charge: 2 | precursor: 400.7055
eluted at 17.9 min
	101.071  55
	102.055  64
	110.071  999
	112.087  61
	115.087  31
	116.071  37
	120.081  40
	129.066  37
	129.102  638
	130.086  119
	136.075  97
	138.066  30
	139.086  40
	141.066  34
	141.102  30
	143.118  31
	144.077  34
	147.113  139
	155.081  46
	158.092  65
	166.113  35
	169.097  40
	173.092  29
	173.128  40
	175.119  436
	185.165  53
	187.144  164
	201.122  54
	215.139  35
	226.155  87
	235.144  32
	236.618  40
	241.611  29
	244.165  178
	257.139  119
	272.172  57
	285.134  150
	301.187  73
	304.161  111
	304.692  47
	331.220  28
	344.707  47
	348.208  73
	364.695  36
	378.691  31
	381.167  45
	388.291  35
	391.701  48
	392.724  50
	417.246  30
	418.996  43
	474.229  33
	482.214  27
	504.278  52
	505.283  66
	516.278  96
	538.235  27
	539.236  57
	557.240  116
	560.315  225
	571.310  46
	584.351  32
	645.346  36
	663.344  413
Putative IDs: {"HFNTGPK": "confident"}
Modified residues: none; Molecular formula: C36H53N11O10; Calculated monoisotopic mass: 799.3977 Da; Mass error: -1.5 ppm; Share of listed intensity explained: 56%; Cleavages seen: 5 of 6; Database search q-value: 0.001; From protein: Serine/threonine-protein kinase DCLK1 (Dclk1, Q9JLM8); Location: 684-690; Protein's organism: Mus musculus; Observed mass: 799.396 Da
Fragment ions: 110.071 [imm(H)], 120.081 [imm(F)], 129.102 [y1-H2O+], 130.086 [y1-NH3+], 147.113 [y1+], 155.081 [internal GP], 226.155 [y2-H2O+], 241.611 [b4-H2O++], 244.165 [y2+], 257.139 [a2+], 285.134 [b2+], 301.187 [y3+], 381.167 [b3-H2O+], 391.701 [precursor-H2O++], 482.214 [b4-H2O+], 516.278 [y5+], 539.236 [b5-H2O+], 557.240 [b5+], 663.344 [y6+]

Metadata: Organism: Mus musculus. Experimental condition: genotype: wild type; material: forebrain; extract: integral membrane fraction (carbonate-extracted); time: adult. The peptides result from digestion with trypsin.